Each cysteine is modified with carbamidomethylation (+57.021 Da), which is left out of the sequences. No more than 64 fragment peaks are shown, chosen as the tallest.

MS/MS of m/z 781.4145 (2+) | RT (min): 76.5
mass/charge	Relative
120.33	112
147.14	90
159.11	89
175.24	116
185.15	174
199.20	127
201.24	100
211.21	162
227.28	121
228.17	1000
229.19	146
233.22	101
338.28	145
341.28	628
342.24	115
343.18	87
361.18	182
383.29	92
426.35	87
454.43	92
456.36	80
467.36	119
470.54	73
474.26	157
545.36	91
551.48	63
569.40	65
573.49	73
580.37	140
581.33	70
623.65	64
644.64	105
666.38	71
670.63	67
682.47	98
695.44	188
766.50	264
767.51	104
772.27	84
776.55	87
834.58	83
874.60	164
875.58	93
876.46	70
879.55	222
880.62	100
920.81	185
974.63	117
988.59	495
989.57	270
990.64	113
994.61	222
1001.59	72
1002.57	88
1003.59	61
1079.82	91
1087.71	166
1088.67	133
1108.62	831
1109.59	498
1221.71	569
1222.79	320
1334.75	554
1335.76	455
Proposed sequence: VQLINDLADIEYR (confidence 99%)
Modified residues: none
Mass error: -0.2 ppm
Matched intensity: 60%
Precursor neutral mass: 1560.814 Da
Order not fixed by the main ion series: V1-Q2
Fragment matches:
228.17 → b2
1108.62 → y9
341.28 → b3
1221.71 → y10
1334.75 → y11
1109.59 → y9 isotope
1335.76 → y11 isotope
1222.79 → y10 isotope
766.50 → y6
879.55 → y7
994.61 → y8
695.44 → y5
211.21 → b2-NH3
338.28 → y2
580.37 → y4
467.36 → y3
175.24 → y1
767.51 → y6 isotope
880.62 → y7 isotope
454.43 → b4
426.35 → a4
666.38 → b6-NH3
581.33 → y4 isotope
551.48 → b5-NH3

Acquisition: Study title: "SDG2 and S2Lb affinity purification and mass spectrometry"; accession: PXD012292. Sample: Arabidopsis thaliana. Digestion of the proteins employed trypsin. For these measurements the instrument was Orbitrap Fusion. MS2 resolution: low (0.5 m/z tolerance).